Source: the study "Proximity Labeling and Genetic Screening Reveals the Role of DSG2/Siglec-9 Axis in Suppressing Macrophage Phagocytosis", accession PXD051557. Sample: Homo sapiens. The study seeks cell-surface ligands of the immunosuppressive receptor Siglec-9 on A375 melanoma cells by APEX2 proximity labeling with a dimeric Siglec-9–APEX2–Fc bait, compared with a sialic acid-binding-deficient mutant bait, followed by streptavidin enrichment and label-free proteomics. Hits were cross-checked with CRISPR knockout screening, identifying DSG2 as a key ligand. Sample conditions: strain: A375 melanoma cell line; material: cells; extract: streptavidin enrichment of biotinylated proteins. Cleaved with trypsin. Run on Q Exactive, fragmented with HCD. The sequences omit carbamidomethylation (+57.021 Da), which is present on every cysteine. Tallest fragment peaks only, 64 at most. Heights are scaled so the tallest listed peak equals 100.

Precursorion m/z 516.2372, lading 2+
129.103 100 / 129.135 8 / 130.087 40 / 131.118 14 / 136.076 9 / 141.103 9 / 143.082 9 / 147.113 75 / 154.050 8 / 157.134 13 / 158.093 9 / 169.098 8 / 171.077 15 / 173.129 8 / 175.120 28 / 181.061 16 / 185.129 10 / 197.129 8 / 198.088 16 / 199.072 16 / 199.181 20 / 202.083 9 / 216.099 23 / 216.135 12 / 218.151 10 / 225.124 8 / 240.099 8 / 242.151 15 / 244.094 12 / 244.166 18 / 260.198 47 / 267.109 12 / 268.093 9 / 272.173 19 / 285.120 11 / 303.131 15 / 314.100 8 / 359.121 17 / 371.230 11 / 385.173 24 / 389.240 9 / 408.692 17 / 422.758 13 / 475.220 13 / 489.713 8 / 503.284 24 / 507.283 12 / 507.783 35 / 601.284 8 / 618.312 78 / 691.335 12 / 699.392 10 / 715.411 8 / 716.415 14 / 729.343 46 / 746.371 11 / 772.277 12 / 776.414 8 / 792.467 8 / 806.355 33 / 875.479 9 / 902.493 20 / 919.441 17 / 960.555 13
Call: [Gln->pyro-Glu]-QSSQDNELK
Match probability: 99%
PTMs: cyclisation to pyroglutamate on the N-terminus | Formula: C41H66N12O19 | Matched intensity: 50% | From protein: Peptidyl-prolyl cis-trans isomerase G (PPIG, Q13427) | Location: 694-702 | Order taken from the database: Q1-S2
Fragment assignments: 147.113 y1, 260.198 y2, 389.240 y3, 503.284 y4, 618.312 y5, 746.371 y6, 199.072 b2, 772.277 b7, 129.103 y1-H2O, 130.087 y1-NH3, 371.230 y3-H2O, 601.284 y5-NH3, 729.343 y6-NH3, 408.692 y7-NH3++, 181.061 b2-H2O, 268.093 b3-H2O, 171.077 a2, 285.120 internal SSQ-H2O, 303.131 internal SSQ, 359.121 internal DNE